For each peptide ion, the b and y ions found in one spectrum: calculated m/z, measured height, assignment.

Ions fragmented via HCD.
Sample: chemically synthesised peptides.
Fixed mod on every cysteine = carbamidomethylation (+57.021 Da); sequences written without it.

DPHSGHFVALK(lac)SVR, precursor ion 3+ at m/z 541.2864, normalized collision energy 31
-----
- 175.119/100 (y1)
- 213.087/5 (b2)
- 316.133/6 (b6++)
- 337.713/14 (y5++)
- 361.219/21 (y3)
- 389.667/24 (b7++)
- 437.178/2 (b4)
- 439.201/23 (b8++)
- 474.720/30 (b9++)
- 494.199/1 (b5)
- 496.300/2 (y8++)
- 561.336/37 (y4)
- 564.830/10 (y9++)
- 631.258/26 (b6)
- 631.320/2 (b11++)
- 636.857/10 (y11++)
- 674.420/43 (y5)
- 705.386/12 (y12++)
- 745.457/97 (y6)
- 778.327/1 (b7)
- 844.525/31 (y7)
- 877.395/3 (b8)
- 948.432/2 (b9)
- 991.594/7 (y8)
- 1128.652/3 (y9)
- 1185.674/1 (y10)
- 1272.706/1 (y11)
-----

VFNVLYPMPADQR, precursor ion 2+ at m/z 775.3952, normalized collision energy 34
-----
- 175.119/69 (y1)
- 247.144/15 (b2)
- 303.178/47 (y2)
- 361.187/47 (b3)
- 460.255/13 (b4)
- 586.294/12 (y5)
- 814.388/100 (y7)
- 977.451/43 (y8)
- 1090.535/39 (y9)
-----

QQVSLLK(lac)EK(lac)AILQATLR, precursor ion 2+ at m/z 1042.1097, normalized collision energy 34
-----
- 175.119/33 (y1)
- 257.124/43 (b2)
- 288.203/11 (y2)
- 356.193/20 (b3)
- 389.251/13 (y3)
- 443.225/5 (b4)
- 460.288/21 (y4)
- 556.309/5 (b5)
- 588.346/29 (y5)
- 669.393/3 (b6)
- 701.430/46 (y6)
- 814.515/30 (y7)
- 885.552/45 (y8)
- 1085.668/53 (y9)
- 1214.710/88 (y10)
- 1414.826/100 (y11)
- 1527.911/65 (y12)
- 1640.995/19 (y13)
- 1728.027/42 (y14)
- 1827.095/22 (y15)
-----

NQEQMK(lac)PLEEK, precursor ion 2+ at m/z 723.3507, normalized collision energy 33
-----
- 147.113/6 (y1)
- 243.109/28 (b2)
- 276.155/9 (y2)
- 372.151/13 (b3)
- 405.198/9 (y3)
- 408.229/1 (y6++)
- 473.749/1 (y7++)
- 500.210/6 (b4)
- 518.282/4 (y4)
- 615.335/100 (y5)
- 631.250/4 (b5)
- 815.451/26 (y6)
- 831.367/1 (b6)
- 946.491/21 (y7)
- 1074.550/12 (y8)
- 1203.593/21 (y9)
-----

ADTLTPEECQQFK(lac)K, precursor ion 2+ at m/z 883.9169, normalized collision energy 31
-----
- 147.113/25 (y1)
- 187.071/17 (b2)
- 288.119/100 (b3)
- 347.229/21 (y2)
- 401.203/17 (b4)
- 494.297/15 (y3)
- 502.251/36 (b5)
- 584.769/1 (y8++)
- 622.356/12 (y4)
- 633.295/1 (y9++)
- 750.414/8 (y5)
- 910.445/1 (y6)
- 1273.536/1 (b11)
- 1580.762/1 (y12)
-----

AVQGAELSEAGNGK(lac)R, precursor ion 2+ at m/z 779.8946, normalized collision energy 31
-----
- 171.113/59 (b2)
- 175.119/100 (y1)
- 299.171/26 (b3)
- 356.193/21 (b4)
- 427.230/47 (b5)
- 432.257/14 (y3)
- 546.299/63 (y4)
- 556.273/21 (b6)
- 603.321/34 (y5)
- 669.357/3 (b7)
- 674.358/75 (y6)
- 803.401/48 (y7)
- 885.431/4 (b9)
- 890.433/77 (y8)
- 1003.517/46 (y9)
- 1013.490/14 (b11)
- 1127.533/5 (b12)
- 1132.559/13 (y10)
- 1203.596/23 (y11)
- 1260.618/25 (y12)
- 1388.676/5 (y13)
-----

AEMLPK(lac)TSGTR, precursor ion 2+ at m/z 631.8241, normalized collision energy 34
-----
- 175.119/15 (y1)
- 201.087/38 (b2)
- 332.127/23 (b3)
- 333.188/2 (y3)
- 409.722/31 (y7++)
- 420.220/3 (y4)
- 466.264/4 (y8++)
- 521.268/8 (y5)
- 721.384/5 (y6)
- 818.437/100 (y7)
- 931.521/11 (y8)
- 1062.561/10 (y9)
-----